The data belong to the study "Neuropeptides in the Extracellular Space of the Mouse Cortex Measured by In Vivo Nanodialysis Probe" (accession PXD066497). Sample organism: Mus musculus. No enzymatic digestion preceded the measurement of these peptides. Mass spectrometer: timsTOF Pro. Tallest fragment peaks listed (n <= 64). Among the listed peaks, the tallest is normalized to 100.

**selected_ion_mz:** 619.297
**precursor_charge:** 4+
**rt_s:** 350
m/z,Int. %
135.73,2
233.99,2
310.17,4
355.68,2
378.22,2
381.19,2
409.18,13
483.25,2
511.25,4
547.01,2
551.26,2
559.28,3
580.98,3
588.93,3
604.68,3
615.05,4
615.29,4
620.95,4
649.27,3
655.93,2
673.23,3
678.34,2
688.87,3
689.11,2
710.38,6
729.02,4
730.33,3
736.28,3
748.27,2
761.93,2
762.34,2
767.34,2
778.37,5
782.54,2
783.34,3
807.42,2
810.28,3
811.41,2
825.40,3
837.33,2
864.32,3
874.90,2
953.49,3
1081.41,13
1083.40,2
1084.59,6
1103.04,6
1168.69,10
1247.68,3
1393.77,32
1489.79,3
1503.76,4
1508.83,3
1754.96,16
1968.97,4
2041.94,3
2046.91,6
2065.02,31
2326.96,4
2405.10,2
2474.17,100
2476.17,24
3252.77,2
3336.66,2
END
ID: AAEHPDDTEDPKSKKDAKSNYK [probable]
Modified residues: none
Theoretical neutral mass: 2473.1721 Da
Matched intensity: 52%
Bonds covered: 11 of 21
Annotated peaks:
m/z 310.17: y2
m/z 381.19: a4
m/z 409.18: b4
m/z 511.25: y4
m/z 588.93: b16 3+
m/z 615.05: precursor-NH3 4+
m/z 615.29: precursor-NH3 4+ iso1
m/z 673.23: int PDDTED
m/z 688.87: y12-NH3 2+
m/z 710.38: y6
m/z 736.28: b7
m/z 825.40: y7
m/z 837.33: b8
m/z 953.49: y8
m/z 1081.41: b10
m/z 1393.77: y12
m/z 1508.83: y13
m/z 1968.97: y17
m/z 2474.17: precursor